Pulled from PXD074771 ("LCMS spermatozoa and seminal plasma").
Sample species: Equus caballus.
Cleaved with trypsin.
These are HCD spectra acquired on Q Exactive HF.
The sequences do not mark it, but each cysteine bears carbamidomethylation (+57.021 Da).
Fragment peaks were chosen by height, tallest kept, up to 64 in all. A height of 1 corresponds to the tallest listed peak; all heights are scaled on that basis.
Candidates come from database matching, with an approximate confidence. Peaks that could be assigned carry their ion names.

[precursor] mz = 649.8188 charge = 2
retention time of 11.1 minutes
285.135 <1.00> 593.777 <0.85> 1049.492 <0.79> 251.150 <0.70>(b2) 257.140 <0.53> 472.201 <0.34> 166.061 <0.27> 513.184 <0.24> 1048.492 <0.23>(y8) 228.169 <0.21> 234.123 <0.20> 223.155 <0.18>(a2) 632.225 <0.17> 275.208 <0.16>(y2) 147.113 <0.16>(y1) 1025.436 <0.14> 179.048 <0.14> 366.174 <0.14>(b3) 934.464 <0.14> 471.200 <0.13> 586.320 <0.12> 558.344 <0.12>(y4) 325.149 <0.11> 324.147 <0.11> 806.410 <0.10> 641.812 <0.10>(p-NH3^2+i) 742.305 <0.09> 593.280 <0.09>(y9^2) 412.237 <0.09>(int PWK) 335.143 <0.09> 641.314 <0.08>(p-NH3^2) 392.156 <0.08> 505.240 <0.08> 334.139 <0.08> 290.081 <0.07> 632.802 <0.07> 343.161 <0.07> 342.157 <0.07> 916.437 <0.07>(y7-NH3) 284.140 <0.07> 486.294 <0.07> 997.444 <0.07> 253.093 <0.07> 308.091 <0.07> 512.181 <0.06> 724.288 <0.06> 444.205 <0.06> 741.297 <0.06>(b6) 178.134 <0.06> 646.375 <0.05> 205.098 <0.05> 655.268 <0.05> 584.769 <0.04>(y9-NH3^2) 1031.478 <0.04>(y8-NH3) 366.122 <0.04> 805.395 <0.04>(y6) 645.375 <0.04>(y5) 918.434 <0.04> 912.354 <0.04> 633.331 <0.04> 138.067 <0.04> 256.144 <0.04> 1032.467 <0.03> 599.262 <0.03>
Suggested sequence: LHDQCSPWKK [very strong]
Modifications: only the fixed ones | Precursor error: -0.5 ppm | Matched intensity: 24% | Backbone bonds with an ion: 8 of 9